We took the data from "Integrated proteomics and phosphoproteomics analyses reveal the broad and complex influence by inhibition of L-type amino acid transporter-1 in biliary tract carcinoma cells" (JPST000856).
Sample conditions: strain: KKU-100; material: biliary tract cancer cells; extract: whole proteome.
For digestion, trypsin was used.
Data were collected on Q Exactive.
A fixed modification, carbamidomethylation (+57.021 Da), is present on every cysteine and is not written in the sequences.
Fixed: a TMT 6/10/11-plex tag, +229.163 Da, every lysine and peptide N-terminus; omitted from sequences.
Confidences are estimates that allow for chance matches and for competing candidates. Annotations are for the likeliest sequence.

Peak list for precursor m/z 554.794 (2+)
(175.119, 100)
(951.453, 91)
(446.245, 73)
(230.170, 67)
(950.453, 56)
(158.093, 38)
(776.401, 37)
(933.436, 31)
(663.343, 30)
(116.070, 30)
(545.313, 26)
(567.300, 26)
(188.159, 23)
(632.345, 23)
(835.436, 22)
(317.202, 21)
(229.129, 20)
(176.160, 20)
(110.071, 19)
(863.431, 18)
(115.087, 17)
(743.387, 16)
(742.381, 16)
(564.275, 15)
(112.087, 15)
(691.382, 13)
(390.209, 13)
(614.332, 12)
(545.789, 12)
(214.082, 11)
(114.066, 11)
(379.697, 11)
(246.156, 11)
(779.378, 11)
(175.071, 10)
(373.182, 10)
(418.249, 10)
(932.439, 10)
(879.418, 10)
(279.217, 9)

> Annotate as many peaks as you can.
| m/z | ion |
|---|---|
| 175.119 | y(1)+ +R |
| 246.156 | y(2)+ +A |
| 390.209 | y(4)+ +GS |
| 564.275 | y(6)+ +SS |
| 663.343 | y(7)+ +V |
| 317.202 | b(1)+ +S |
| 446.245 | b(2)+ +E |
| 545.313 | b(3)+ +V |
| 632.345 | b(4)+ +S |
| 776.401 | b(6)+ +SG |
| 863.431 | b(7)+ +S |
| 158.093 | y(1)-NH3+ |
| 229.129 | y(2)-NH3+ |
| 373.182 | y(4)-NH3+ |
| 614.332 | b(4)-H2O+ |
| 418.249 | a(2)+ |
| 835.436 | a(7)+ |
| 545.789 | parent-H2O++ |
| 175.071 | int SS |
| 112.087 | R-NH3 immonium |
| 230.170 | tag ion |

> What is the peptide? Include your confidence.
SEVSSGSAR (very high)